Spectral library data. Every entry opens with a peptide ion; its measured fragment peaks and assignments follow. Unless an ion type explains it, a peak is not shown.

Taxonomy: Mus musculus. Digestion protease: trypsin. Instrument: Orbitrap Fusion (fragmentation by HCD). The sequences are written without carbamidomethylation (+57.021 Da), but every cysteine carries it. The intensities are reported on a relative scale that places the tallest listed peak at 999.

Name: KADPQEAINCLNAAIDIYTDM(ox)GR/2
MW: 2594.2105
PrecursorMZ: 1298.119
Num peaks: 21
175.118 236 y1
315.172 999 b3
355.161 524 internal-PQE
379.177 411 y3
426.200 595 internal-PQEA
430.203 188 y4-CH4SO
470.189 283 internal-DPQE
669.333 280 b6
694.315 449 y6-CH4SO
740.359 249 b7
758.311 294 y6
807.398 735 y7-CH4SO
853.442 292 b8
854.418 248 b16-NH3^2+
871.396 453 y7
986.429 277 y8
1099.498 268 y9
1106.551 261 y10-CH4SO
1170.551 282 y10
1266.109 384 precursor-CH4SO^2+
1628.729 185 y14
Probability: 99%

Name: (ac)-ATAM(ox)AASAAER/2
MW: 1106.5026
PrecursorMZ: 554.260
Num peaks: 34
145.097 98 internal-TA-CO
155.081 70 internal-TA-H2O
158.092 36 y1-NH3
173.092 67 internal-TA
175.119 349 y1
191.085 74 internal-AM(ox)-CO
197.092 567 b2-H2O
215.103 278 b2
219.080 183 internal-AM(ox)
230.114 38 internal-AAS
258.145 40 a3
268.130 584 b3-H2O
286.141 437 b3
287.140 94 y2-NH3
290.118 86 internal-AM(ox)A
304.163 60 y2
320.128 91 internal-TAM(ox)
358.172 47 y3-NH3
375.200 104 y3
379.695 97 y8-CH4SO^2+
411.696 39 y8^2+
433.176 161 b4
446.236 155 y4
486.203 42 b5-H2O
504.220 55 b5
522.263 87 precursor-CH4SO^2+
533.268 564 y5
604.305 672 y6
657.337 46 y7-H2O
658.318 36 y7-NH3
675.341 999 y7
758.377 634 y8-CH4SO
822.375 249 y8
829.415 158 y9-CH4SO
Probability: 99%